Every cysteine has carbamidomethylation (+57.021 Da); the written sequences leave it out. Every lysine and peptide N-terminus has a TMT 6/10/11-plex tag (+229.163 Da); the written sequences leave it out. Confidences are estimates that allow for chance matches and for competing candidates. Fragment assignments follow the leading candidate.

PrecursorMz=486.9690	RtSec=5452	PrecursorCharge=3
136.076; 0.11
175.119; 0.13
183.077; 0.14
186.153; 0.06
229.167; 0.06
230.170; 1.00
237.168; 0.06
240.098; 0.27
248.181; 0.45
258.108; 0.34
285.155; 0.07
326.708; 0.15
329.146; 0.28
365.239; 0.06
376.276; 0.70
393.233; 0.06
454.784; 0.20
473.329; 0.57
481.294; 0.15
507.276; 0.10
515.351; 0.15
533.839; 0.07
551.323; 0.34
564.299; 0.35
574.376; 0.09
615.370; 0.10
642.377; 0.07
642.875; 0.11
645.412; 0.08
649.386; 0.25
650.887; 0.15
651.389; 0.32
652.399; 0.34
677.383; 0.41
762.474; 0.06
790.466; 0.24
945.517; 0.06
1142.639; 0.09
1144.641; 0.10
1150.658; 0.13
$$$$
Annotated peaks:
376.276,y1
533.839,y7^2+
393.233,b1
507.276,b2
564.299,b3
677.383,b4
790.466,b5
515.351,y2-NH3
326.708,y3-NH3^2+
365.239,a1
649.386,a4
762.474,a5
481.294,parent-NH3^3+
285.155,int(NGL)
136.076,immonium Y
230.170,tag ion
First choice: YNGLIHRK
Chance of being right: 99%
Mods: only the fixed ones
Elemental formula: C61[13C]8H113N17[15N]2O15
Theoretical neutral mass: 1457.8873 Da
Error: -1.4 ppm
Share of listed intensity explained: 46%
Backbone bonds with an ion: 6 of 7
Species: Homo sapiens

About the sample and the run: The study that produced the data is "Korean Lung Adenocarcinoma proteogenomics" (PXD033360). The sample derives from Homo sapiens. Sample conditions: material: lung tissue; clinical group: never-smoker lung adenocarcinoma without EGFR or ALK alteration; extract: tryptic peptides, high-pH reversed-phase fraction, global proteome; fraction: 19. Cleaved with trypsin. Fragmentation: HCD; instrument: Q Exactive.